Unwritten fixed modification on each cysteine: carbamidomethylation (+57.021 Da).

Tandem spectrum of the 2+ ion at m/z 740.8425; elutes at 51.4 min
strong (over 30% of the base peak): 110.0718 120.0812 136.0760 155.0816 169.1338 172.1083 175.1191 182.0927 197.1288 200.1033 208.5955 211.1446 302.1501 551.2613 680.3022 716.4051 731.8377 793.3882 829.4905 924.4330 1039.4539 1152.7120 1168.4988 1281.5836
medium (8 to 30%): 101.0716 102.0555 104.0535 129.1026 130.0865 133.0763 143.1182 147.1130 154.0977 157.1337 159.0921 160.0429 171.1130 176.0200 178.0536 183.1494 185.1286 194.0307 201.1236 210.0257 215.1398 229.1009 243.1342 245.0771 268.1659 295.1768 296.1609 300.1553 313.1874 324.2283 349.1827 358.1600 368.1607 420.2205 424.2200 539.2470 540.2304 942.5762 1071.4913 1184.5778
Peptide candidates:
* QALEDMLEMASSR | 0.99
PTMs: none
Formula: C59H101N17O23S2
Precursor error: +0.5 ppm
Matched intensity: 40%
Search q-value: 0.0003
Observed mass: 1479.670 Da
Residues whose order the peaks leave open: Q1-A2
Labelled peaks: y_8+ = 924.4330, y_7+ = 793.3882, y_10+ = 1168.4988, y_9+ = 1039.4539, y_6+ = 680.3022, p-H2O++ = 731.8377, y_11+ = 1281.5836, y_1+ = 175.1191, y_5+ = 551.2613, b_2-H2O+ = 182.0927, b_2+ = 200.1033, a_2+ = 172.1083, imm M = 104.0535, b_3+ = 313.1874, imm E = 102.0555, a_1+ = 101.0716, b_3-NH3+ = 296.1609, b_5-NH3+ = 540.2304, int LED = 358.1600, y_4+ = 420.2205, b_5-H2O+ = 539.2470, b_3-H2O+ = 295.1768, y_3+ = 349.1827, b_4-H2O+ = 424.2200

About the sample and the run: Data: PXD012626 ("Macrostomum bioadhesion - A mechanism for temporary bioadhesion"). Material from Macrostomum lignano was analysed. Sample details: strain: DV1; material: tail tissue; extract: deglycosylated. The sample was digested using trypsin. The peptide ions were fragmented by HCD; the mass spectrometer was Q Exactive.